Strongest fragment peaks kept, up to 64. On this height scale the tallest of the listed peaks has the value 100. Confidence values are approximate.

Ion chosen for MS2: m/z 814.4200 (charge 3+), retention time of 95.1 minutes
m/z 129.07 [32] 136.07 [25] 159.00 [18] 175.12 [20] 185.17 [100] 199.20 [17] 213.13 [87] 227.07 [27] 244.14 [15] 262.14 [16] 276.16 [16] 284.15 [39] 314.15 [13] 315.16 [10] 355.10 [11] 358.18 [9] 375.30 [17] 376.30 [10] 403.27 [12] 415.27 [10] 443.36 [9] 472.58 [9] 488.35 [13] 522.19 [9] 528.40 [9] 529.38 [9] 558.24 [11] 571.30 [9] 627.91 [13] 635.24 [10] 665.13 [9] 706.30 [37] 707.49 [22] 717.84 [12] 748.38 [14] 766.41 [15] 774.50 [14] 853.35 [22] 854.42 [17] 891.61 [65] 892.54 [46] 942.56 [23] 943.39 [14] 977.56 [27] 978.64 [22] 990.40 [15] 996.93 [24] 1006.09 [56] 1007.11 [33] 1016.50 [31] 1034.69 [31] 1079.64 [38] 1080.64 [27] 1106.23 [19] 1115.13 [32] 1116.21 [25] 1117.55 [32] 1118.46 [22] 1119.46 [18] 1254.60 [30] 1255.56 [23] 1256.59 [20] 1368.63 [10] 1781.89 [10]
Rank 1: VLAFGATPESTLHTYFPSFLSR
ID confidence: near certain
Modified residues: none | Molecular formula: C115H169N27O32 | Monoisotopic mass: 2440.2427 Da | Intensity explained: 58% | Neutral mass: 2440.238 Da | Order not fixed by the main ion series: V1-L2, A6-T7, P8-L12, P17-S18
Marked peaks: 136.07 -> immonium Y | 175.12 -> y1 | 185.17 -> a2 | 213.13 -> b2 | 244.14 -> y2-18 | 262.14 -> y2 | 284.15 -> b3 | 358.18 -> y3-17 | 375.30 -> y3 | 403.27 -> a4 | 488.35 -> b5 | 522.19 -> y4 | 627.91 -> y10(2+) | 706.30 -> y6 | 853.35 -> y7 | 891.61 -> y15(2+) | 977.56 -> y17(2+) | 996.93 -> y18-18(2+) | 1006.09 -> y18(2+) | 1016.50 -> y8 | 1079.64 -> y19(2+) | 1106.23 -> y20-18(2+) | 1115.13 -> y20(2+) | 1117.55 -> y9 | 1118.46 -> y9 isotope | 1254.60 -> y10 | 1255.56 -> y10 isotope | 1781.89 -> y15

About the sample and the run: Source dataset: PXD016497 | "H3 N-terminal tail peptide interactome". Organism(s): Xenopus laevis. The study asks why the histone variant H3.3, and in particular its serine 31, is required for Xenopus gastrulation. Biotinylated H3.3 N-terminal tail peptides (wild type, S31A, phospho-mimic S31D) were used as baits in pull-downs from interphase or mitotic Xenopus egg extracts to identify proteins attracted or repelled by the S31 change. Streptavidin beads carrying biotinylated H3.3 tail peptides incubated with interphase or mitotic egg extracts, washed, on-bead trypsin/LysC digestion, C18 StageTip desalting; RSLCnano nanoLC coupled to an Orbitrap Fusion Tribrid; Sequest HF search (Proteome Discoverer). Experimental condition: material: egg extract; extract: biotinylated H3.3 N-terminal tail peptide pull-down, streptavidin beads. Proteins were subjected to digestion with trypsin. Tandem mass spectra were obtained by HCD. Expect fragment mass errors of up to 0.5 m/z.